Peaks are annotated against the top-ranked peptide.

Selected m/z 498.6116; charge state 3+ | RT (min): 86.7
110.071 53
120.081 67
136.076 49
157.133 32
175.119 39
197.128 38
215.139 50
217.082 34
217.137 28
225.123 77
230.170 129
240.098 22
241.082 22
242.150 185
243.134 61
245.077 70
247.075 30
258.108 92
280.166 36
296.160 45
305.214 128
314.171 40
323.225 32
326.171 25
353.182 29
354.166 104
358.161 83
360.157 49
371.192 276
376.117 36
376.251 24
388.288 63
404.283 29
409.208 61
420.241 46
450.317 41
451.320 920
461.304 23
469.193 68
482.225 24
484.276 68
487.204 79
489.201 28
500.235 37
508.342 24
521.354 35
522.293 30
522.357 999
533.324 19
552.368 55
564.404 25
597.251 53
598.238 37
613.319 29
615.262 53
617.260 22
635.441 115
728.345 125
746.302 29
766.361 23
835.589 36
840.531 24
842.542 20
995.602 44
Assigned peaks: 451.320 is y1 +K[TMTpro] | 522.357 is y2 +A | 635.441 is y3 +L | 242.150 is b2 +IQ | 371.192 is b3 +E | 484.276 is b4 +L | 613.319 is b5 +E | 728.345 is b6 +D | 225.123 is b2-NH3 | 353.182 is b3-H2O | 354.166 is b3-NH3 | 215.139 is int EL-CO | 217.082 is int ED-CO | 240.098 is int QE-H2O | 243.134 is int EL | 245.077 is int ED | 247.075 is int DM | 258.108 is int QE | 358.161 is int LED | 360.157 is int DML | 376.117 is int EDM | 487.204 is int ELED | 489.201 is int LEDM | 500.235 is int QELE | 305.214 is tag ion
Candidate: IQELEDMLAK[TMTpro]
Confidence: almost certain, 99%
Modifications: a TMTpro tag on K10
Precursor mass error: -0.1 ppm
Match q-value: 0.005
Protein match: Lamin-B1 (Lmnb1, P14733)
Protein positions: 322-331

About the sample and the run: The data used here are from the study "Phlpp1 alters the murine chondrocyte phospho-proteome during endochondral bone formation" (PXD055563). Sample: Mus musculus. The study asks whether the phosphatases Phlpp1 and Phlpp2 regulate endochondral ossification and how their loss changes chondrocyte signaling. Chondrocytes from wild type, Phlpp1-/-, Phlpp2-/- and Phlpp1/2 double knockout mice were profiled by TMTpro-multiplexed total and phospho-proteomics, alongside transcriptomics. Sample details: material: chondrocytes; extract: total protein (unenriched); fraction: 08. Peptides were produced with trypsin as the protease. Instrument of acquisition: Orbitrap Fusion Lumos.